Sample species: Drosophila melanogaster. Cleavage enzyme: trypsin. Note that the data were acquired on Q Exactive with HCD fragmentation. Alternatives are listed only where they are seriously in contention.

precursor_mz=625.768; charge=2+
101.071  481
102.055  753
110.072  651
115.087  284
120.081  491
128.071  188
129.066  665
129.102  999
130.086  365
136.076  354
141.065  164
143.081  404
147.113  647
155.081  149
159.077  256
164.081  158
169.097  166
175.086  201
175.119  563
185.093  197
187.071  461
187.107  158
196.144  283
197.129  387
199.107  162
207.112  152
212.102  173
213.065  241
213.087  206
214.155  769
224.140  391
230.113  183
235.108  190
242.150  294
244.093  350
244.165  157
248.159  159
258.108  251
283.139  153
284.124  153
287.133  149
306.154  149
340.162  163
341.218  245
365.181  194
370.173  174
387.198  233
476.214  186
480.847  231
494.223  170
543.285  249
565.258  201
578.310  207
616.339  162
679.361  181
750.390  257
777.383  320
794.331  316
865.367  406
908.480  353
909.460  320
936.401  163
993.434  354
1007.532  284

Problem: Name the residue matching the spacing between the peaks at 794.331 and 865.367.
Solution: gap=71.036; residue=alanine (A); residue mass=71.037

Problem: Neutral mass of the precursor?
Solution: 1249.521 Da. Working: subtract the proton mass 1.00728 from the m/z, then multiply by 2.

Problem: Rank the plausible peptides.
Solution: AGEGAADNAEW[+31.9898]K - 0.90

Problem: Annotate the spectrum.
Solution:
a2: 101.071
Imm-E: 102.055
b2: 129.066
y1-H2O: 129.102
y1-NH3: 130.086
y1: 147.113
a3: 230.113
internal GEG: 244.093
b3: 258.108
y2: 365.181
y3-H2O: 476.214
y3: 494.223
y4: 565.258
y6: 794.331
y7: 865.367
y8: 936.401
y9: 993.434

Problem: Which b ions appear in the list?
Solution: b2 and b3.

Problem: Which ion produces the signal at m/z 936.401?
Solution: The peak at m/z 936.401 is y8: the last 8 residues (AADNAEWK), charge 1+.

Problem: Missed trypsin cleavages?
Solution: No missed sites.

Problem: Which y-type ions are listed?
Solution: y1, y2, y3, y4, y6, y7, y8 and y9.